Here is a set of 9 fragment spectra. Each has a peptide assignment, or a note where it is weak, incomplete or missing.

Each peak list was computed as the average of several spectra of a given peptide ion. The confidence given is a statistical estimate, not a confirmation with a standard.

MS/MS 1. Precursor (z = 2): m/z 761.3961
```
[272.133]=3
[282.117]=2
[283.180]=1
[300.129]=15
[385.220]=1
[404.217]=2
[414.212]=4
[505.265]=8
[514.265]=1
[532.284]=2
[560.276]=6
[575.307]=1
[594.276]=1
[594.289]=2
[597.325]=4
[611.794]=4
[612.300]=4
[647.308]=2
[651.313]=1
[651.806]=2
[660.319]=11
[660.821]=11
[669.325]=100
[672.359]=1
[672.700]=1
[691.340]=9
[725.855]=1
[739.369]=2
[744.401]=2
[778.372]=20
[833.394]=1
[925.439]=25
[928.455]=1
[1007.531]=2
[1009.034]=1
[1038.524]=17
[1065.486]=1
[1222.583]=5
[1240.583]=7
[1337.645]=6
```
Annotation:
669.325  y10++
925.439  y7
778.372  y6
1038.524  y8
300.129  internal PW[Oxidation]
660.821  y10-NH3++
660.319  y10-H2O++
691.340  y5
505.265  y4
1240.583  y9
1337.645  y10
560.276  internal PW[Oxidation]IF
1222.583  y9-H2O
612.300  y9-H2O++ M+1
611.794  y9-H2O++
597.325  b5
272.133  internal PW[Oxidation]-CO
647.308  internal PW[Oxidation]IFS
404.217  y3
744.401  b6
833.394  internal PW[Oxidation]IFSW
725.855  y11++
First choice: AIPW[Oxidation]IFSWTQTR
Confidence: very strong, 99%
Other contenders: none in contention
Molecular formula: C73H104N18O18; Share of listed intensity explained: 90%; Backbone bonds with an ion: 9 of 11; Species: Zea mays

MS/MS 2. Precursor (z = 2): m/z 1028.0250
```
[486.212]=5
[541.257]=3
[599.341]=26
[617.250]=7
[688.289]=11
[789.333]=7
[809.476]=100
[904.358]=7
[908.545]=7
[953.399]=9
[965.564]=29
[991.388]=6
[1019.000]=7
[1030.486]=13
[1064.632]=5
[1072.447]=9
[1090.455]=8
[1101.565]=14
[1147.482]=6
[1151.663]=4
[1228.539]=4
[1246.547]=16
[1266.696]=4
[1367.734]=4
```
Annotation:
809.476  y7
965.564  y9
599.341  y5
1246.547  b13
688.289  b7
1072.447  b11-H2O
1090.455  b11
908.545  y8
617.250  b6
789.333  b8
904.358  b9
1019.000  prec-H2O++
1147.482  b12
991.388  b10
486.212  b5
1064.632  y10
1228.539  b13-H2O
1367.734  y13
1151.663  y11
1266.696  y12
First choice: ALEGDMATDSVGVPLPDVLR
Confidence: very strong, 99%
Other contenders: none in contention
Molecular formula: C88H147N23O31S; Share of listed intensity explained: 88%; Backbone bonds with an ion: 10 of 19

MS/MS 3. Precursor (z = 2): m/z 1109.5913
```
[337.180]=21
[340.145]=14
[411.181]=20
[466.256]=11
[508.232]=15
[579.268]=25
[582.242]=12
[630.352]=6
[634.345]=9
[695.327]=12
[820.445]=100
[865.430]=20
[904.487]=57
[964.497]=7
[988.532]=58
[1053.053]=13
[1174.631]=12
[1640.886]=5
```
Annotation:
820.445  y15++
988.532  y19++
904.487  y17++
579.268  b6
337.180  internal PAPA
865.430  y7
411.181  b4
508.232  b5
340.145  b3
1053.053  y20++
1174.631  y10
695.327  y5
582.242  y4
466.256  internal PPVTA
964.497  y8
First choice: [Acetyl]-AEPAPAPPVTAPLVGLLYDER
Confidence: very strong, 99%
Other contenders: none in contention
Molecular formula: C102H160N24O31; Share of listed intensity explained: 95%; Backbone bonds with an ion: 11 of 20

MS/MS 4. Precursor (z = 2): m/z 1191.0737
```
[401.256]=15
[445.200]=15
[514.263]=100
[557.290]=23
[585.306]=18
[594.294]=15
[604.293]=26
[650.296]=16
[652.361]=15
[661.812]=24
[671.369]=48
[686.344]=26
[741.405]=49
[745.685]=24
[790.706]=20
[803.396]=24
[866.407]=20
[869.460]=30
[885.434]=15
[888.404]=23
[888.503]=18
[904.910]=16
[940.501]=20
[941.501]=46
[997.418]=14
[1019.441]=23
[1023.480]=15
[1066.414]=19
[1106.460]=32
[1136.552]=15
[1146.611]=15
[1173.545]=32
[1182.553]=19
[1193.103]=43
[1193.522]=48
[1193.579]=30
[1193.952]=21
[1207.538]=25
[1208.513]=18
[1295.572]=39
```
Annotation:
514.263  y4
741.405  b8
1106.460  y10
869.460  b9
686.344  y6
1207.538  y11
888.404  y8
1019.441  y9
557.290  b6
940.501  b10
1182.553  prec-NH3++
585.306  y5
652.361  b7-H2O
First choice: AATALELAQAFSTSMSDTAPQNR
Confidence: very strong, 99%
Other contenders: none in contention
Molecular formula: C99H161N29O37S; Share of listed intensity explained: 38%; Backbone bonds with an ion: 11 of 22

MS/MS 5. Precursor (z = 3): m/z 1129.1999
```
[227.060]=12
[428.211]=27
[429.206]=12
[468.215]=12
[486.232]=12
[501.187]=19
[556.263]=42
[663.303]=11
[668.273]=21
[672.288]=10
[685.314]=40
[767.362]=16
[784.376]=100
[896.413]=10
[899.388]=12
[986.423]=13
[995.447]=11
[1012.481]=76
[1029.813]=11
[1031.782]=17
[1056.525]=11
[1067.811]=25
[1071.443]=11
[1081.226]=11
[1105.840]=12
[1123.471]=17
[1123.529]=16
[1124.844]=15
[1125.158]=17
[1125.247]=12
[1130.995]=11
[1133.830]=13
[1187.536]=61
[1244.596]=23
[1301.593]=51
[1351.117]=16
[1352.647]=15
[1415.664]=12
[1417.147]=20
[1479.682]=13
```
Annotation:
784.376  b8
1012.481  b10
1187.536  y20++
1301.593  y22++
556.263  b6
685.314  b7
428.211  b4
1067.811  y28+++
668.273  b7-NH3
767.362  b8-NH3
1351.117  y23++
1123.529  prec-NH3+++
1479.682  y26++
1415.664  y24++
899.388  b9
468.215  b5-NH3
995.447  b10-NH3
First choice: AIDQGAEVDLPSALAVEEEC[Carbamidomethyl]YQQVLHTEDR
Confidence: weak, 60%
Other contenders: other, weak, 40%

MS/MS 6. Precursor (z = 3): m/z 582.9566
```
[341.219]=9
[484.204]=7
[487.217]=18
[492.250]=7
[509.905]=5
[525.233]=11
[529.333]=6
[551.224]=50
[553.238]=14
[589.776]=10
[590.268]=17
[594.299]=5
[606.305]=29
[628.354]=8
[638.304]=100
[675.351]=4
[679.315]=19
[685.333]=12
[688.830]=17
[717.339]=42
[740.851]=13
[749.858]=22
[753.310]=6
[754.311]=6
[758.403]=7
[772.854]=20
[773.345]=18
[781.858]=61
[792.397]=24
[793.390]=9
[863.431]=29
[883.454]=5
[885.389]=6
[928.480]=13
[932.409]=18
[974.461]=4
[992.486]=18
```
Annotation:
638.304  y10++
781.858  y13++
551.224  y4
717.339  y12++
606.305  y10-CH4SO++
863.431  y7
792.397  y6
749.858  y13-CH4SO++
772.854  y13-H2O++
679.315  y5
773.345  y13-NH3++
992.486  y8
688.830  y11++
928.480  y8-CH4SO
685.333  y12-CH4SO++
589.776  y9++
793.390  y6 M+1
484.204  internal PWEA
974.461  y8-H2O
First choice: AIEGTPWEALKPC[Carbamidomethyl]M[Oxidation]K
Confidence: very strong, 99%
Other contenders: none in contention
Molecular formula: C77H123N19O23S2; Share of listed intensity explained: 75%; Backbone bonds with an ion: 10 of 14

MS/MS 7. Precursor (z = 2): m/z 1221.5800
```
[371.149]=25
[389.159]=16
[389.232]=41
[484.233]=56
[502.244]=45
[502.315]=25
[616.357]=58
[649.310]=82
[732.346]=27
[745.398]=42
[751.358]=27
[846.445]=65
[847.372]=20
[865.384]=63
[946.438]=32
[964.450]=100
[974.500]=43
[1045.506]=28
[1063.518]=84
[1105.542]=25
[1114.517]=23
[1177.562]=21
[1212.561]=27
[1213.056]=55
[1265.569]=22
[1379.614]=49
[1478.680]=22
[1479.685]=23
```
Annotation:
964.450  b9
1063.518  b10
649.310  b6
846.445  y7
865.384  b8
616.357  y5
484.233  b5-H2O
1213.056  prec-NH3++
1379.614  y11
502.244  b5
974.500  y8
745.398  y6
389.232  y3
946.438  b9-H2O
1045.506  b10-H2O
732.346  b7-H2O
1212.561  prec-H2O++
502.315  y4
371.149  b4-H2O
1105.542  y9
1114.517  y19++
1479.685  y12 M+1
1478.680  y12
1265.569  y10
1177.562  b11
847.372  b8-H2O
389.159  b4
First choice: DVSSLFTDVVNC[Carbamidomethyl]MQTENLELK
Confidence: very strong, 99%
Other contenders: none in contention
Molecular formula: C103H168N26O38S2; Share of listed intensity explained: 98%; Backbone bonds with an ion: 15 of 20

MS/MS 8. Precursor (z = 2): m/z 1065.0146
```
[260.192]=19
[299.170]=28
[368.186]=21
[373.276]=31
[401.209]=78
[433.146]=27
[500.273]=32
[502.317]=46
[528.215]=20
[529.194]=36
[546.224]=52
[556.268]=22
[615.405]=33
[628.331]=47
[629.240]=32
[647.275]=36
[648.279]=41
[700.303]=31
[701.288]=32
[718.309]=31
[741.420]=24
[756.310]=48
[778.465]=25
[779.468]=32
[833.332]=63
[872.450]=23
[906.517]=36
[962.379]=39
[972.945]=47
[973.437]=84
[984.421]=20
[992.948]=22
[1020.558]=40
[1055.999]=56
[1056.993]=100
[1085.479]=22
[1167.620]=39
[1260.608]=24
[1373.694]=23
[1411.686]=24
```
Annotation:
973.437  y16++ M+1
833.332  b8
1055.999  prec-H2O++
546.224  b5
972.945  y16++
502.317  y4
1020.558  y8
962.379  b9
1167.620  y9
906.517  y7
647.275  b6
529.194  b5-NH3
615.405  y5
701.288  b7-NH3
718.309  b7
700.303  b7-H2O
373.276  y3
299.170  b3
778.465  y6
1411.686  y11
368.186  b4-H2O
528.215  b5-H2O
260.192  y2
First choice: AINSC[Carbamidomethyl]TADEFNQYIELIK
Confidence: very strong, 99%
Other contenders: none in contention
Molecular formula: C93H145N23O32S; Share of listed intensity explained: 59%; Backbone bonds with an ion: 14 of 17

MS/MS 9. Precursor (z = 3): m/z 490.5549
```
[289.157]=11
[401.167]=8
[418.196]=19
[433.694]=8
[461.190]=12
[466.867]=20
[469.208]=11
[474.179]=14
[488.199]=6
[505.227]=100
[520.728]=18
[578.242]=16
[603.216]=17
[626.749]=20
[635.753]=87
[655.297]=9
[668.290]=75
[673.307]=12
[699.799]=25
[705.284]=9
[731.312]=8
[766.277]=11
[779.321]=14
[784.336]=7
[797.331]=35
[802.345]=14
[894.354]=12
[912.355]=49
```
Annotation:
505.227  y4
635.753  y10++
668.290  y5
912.355  y7
797.331  y6
699.799  y11++
466.867  y11+++
626.749  y10-H2O++
418.196  y3
520.728  y8++
578.242  y9++
802.345  b7
474.179  internal DDKD
779.321  y6-H2O
673.307  b6
289.157  y2
655.297  b6-H2O
784.336  b7-H2O
488.199  y4-NH3
First choice: AKDDKDEYSENR
Confidence: very strong, 99%
Other contenders: none in contention
Molecular formula: C59H92N18O26; Share of listed intensity explained: 85%; Backbone bonds with an ion: 10 of 11

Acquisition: The sample analysed here came from Zea mays. These are CID spectra.